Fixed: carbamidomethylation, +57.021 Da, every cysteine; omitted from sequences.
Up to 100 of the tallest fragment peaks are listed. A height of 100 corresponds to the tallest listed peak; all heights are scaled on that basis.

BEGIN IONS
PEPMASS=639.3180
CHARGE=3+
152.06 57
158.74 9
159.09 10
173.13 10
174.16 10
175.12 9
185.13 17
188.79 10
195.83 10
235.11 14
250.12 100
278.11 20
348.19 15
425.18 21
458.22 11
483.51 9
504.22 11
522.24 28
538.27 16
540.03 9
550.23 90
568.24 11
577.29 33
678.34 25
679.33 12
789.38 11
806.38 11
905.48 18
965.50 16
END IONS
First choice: NYFLEGSSIVQTGTASNK (0.90)
Formula: C83H130N22O30; Mass error: -0.1 ppm; Explained intensity: 42%; Bond coverage: 7 of 17; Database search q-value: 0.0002; Observed mass: 1914.932 Da; Residues whose order the peaks leave open: N1-Y2, E5-I9, V10-Q11, G13-A15, S16-K18
Ion assignments: {"250.12": "a2", "278.11": "b2", "348.19": "y3", "425.18": "b3", "538.27": "b4", "577.29": "y6", "678.34": "y7", "789.38": "y8-NH3", "905.48": "y9"}

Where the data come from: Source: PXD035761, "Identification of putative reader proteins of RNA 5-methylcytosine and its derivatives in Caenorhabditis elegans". The specimen is from Caenorhabditis elegans. Recorded for this sample: material: whole worm lysate, RNA bait pulldown; time: gravid adult; medium: NGM plates with E. coli HB101. Enzymatic digestion was performed using trypsin. Mass spectrometer: Q Exactive. Multiply charged fragments may be listed at their singly charged m/z, since the data were charge-deconvoluted.